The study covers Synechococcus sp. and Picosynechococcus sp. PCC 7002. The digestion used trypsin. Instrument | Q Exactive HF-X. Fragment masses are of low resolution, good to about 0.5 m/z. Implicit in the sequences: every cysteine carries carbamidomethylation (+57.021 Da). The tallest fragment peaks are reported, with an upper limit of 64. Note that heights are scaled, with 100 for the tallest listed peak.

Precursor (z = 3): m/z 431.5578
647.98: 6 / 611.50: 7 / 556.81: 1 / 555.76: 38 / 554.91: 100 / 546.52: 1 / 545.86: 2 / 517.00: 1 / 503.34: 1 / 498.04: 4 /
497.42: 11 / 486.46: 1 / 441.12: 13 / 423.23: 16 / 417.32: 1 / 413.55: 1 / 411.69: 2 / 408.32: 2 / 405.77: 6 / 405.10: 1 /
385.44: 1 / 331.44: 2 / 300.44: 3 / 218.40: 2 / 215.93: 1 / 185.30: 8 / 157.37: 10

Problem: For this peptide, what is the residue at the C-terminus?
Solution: R = arginine.

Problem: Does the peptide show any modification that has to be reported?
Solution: No reportable modification.

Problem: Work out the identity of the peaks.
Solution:
| m/z | ion |
|---|---|
| 157.37 | a2 or y1-H2O |
| 185.30 | b2 |
| 300.44 | b3 |
| 441.12 | y7++ |
| 497.42 | y8++ |
| 554.91 | y9++ |
| 611.50 | y10++ |

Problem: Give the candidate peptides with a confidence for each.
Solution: ALDLAAEYDRR
Confidence: secure

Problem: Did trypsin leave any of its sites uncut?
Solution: Yes, 1; the enzyme did not cut after R10.

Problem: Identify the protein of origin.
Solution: D-alanine--D-alanine ligase (ddl, B1XNQ0, Picosynechococcus sp.), residues 203 to 213.

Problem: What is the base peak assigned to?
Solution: The annotation at m/z 554.91 is y9++, which stands for the last 9 residues (DLAAEYDRR), charge 2+.